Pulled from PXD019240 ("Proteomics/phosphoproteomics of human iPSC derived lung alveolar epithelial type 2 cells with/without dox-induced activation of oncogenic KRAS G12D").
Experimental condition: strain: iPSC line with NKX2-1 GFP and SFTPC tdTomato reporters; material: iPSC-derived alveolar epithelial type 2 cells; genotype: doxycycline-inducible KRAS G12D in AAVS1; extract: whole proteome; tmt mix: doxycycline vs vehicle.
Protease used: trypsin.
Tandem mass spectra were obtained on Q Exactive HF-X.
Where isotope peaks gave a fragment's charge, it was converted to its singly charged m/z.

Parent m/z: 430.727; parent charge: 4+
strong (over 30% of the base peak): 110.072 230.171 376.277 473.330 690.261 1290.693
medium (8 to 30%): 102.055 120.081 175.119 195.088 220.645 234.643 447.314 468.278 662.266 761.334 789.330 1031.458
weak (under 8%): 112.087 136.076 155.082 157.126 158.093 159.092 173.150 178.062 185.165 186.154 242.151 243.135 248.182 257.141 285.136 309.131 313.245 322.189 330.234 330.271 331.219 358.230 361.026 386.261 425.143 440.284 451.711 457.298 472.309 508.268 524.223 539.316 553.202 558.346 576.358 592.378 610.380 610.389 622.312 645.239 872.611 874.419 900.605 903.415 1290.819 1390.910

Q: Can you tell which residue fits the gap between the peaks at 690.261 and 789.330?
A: Gap 99.069: valine (V), residue mass 99.068.

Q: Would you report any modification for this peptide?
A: Yes, this peptide carries a TMT 6/10/11-plex tag on K13.

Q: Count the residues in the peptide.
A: Peptide length = 13 residues.

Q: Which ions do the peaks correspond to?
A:
- y(1), 376.277
- y(2), 447.314
- y(3), 576.358
- b(4), 425.143
- b(5), 553.202
- b(6), 690.261
- b(7), 789.330
- b(8)^2+, 451.711
- b(9), 1031.458
- y(3)-H2O, 558.346
- a(6), 662.266
- a(7), 761.334
- imm(E), 102.055
- imm(H), 110.072
- intact tag, 230.171

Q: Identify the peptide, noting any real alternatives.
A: DGHDQHVLELEAK(tmt)
Chance of being right: 99%

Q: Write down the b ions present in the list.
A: b4, b5, b6, b7, b8 and b9.

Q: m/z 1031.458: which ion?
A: The peak at m/z 1031.458 is the ion b(9), which here means the first 9 residues (DGHDQHVLE), charge 1+.

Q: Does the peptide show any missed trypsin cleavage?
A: It has none.